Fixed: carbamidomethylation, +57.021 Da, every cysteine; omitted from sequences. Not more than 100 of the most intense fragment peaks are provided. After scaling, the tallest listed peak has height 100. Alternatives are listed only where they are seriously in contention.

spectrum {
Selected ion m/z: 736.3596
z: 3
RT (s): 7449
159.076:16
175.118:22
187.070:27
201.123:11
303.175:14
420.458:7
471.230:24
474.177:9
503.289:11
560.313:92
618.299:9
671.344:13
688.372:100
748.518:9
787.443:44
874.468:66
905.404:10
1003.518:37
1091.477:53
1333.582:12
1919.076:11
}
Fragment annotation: 175.118 y1, 303.175 y2, 503.289 y4, 560.313 y5, 688.372 y6, 787.443 y7, 874.468 y8, 1003.518 y9, 187.070 b2, 471.230 b5, 618.299 b6, 1091.477 b11, 1333.582 b13, 671.344 y6-NH3, 159.076 a2, 201.123 internal-SI
Proposed peptide: DAAGRFPSSSDLESVQGSIQR
Certainty: 0.99
Other contenders: -
PTMs: none; Mass error: -2.0 ppm; Intensity explained: 92%; Cleavages seen: 12 of 20; Observed mass: 2206.057 Da; Termini: one end was not made by the enzyme; Stretches of unproven order: D1-A2, A3-R5, P7-D11, S18-I19

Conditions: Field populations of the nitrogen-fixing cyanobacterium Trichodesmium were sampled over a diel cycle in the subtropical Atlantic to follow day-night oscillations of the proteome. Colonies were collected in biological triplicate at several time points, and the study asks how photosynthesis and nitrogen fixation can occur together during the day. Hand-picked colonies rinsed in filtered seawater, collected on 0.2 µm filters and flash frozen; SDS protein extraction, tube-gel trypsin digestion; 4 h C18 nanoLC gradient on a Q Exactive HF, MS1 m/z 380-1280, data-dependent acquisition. Sample details: organism: Trichodesmium; material: colonies of mixed morphology; setting: open ocean surface, subtropical Atlantic; extract: SDS protein extract, tryptic digest. Cleaved with trypsin. Spectrometer: Q Exactive HF.